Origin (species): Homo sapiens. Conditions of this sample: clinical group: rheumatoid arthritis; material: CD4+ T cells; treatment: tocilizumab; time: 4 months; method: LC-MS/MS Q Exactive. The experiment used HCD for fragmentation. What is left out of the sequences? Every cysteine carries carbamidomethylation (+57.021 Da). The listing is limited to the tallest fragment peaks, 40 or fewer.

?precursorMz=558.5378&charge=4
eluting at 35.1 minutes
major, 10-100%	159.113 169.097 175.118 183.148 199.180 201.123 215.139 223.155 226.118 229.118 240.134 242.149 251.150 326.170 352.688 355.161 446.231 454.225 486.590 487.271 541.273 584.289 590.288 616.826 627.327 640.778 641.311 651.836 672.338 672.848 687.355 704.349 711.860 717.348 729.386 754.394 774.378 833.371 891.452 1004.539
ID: KMNLASEPQEVLHIGSAHNR [90%]
Calculated monoisotopic mass: 2230.1277 Da | Precursor mass error: -2.5 ppm | Species: Homo sapiens | Observed mass: 2230.122 Da | Order taken from the database: K1-L4, A5-E7, P8-Q9, E10-V11, S16-N19
Peak labels: 641.311 (y6) | 754.394 (y7) | 891.452 (y8) | 226.118 (internal PQ) | 175.118 (y1) | 446.231 (y8²⁺) | 729.386 (y13²⁺) | 487.271 (b4) | 774.378 (b7) | 616.826 (y11²⁺) | 355.161 (internal EPQ) | 201.123 (internal EV-CO) | 251.150 (internal LH) | 1004.539 (y9) | 584.289 (y5) | 454.225 (internal PQEV) | 541.273 (b5-NH3) | 672.338 (y12-NH3²⁺) | 627.327 (b6-H2O) | 229.118 (internal EV) | 486.590 (y13³⁺) | 223.155 (internal LH-CO)